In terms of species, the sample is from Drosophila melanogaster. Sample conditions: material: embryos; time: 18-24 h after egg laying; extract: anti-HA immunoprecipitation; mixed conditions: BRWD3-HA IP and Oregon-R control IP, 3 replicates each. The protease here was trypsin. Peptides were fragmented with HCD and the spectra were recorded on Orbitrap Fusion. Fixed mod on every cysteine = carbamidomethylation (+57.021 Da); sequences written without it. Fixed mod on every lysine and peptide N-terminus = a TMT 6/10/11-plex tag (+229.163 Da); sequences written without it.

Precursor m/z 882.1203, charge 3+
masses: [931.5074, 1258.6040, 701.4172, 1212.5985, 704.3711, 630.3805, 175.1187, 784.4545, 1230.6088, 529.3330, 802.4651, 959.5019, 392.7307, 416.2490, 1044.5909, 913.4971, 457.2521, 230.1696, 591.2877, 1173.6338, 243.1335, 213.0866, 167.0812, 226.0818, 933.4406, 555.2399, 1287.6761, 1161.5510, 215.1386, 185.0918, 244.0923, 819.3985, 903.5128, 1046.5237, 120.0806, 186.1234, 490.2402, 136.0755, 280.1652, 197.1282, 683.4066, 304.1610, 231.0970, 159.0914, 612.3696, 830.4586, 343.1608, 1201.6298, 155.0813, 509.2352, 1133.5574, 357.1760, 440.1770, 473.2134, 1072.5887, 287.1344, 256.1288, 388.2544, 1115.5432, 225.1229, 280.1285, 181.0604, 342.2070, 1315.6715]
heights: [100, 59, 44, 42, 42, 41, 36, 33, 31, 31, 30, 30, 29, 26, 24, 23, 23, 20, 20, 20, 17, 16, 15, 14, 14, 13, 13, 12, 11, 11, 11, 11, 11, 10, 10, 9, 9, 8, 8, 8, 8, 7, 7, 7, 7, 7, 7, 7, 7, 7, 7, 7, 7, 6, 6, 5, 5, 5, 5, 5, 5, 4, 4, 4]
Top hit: WLTATELENVPS(+27.99)LNDITWER
Conf.: 80%
Other contenders: nothing close
Precursor neutral mass: 2643.339 Da
Matched peaks: {"y1": 175.1187, "y2": 304.1610, "y3": 490.2402, "y4": 591.2877, "y5": 704.3711, "y6": 819.3985, "y7": 933.4406, "y8": 1046.5237, "y9": 1161.5510, "y10": 1258.6040, "b1": 416.2490, "b2": 529.3330, "b3": 630.3805, "b4": 701.4172, "b5": 802.4651, "b6": 931.5074, "b7": 1044.5909, "b8": 1173.6338, "b9": 1287.6761, "y2-NH3": 287.1344, "y3-NH3": 473.2134, "b3-H2O": 612.3696, "b4-H2O": 683.4066, "b5-H2O": 784.4545, "b6-H2O": 913.4971, "a1": 388.2544, "a6": 903.5128, "int. PS(+27.99)-CO": 185.0918, "int. VP": 197.1282, "int. PS(+27.99)": 213.0866, "int. LT": 215.1386, "int. EL-H2O": 225.1229, "int. EN-H2O": 226.0818, "int. TE": 231.0970, "int. EL": 243.1335, "int. EN": 244.0923, "int. ENV": 343.1608, "int. LEN": 357.1760, "int. PS(+27.99)LND": 555.2399, "immonium W": 159.0914, "tag ion": 230.1696}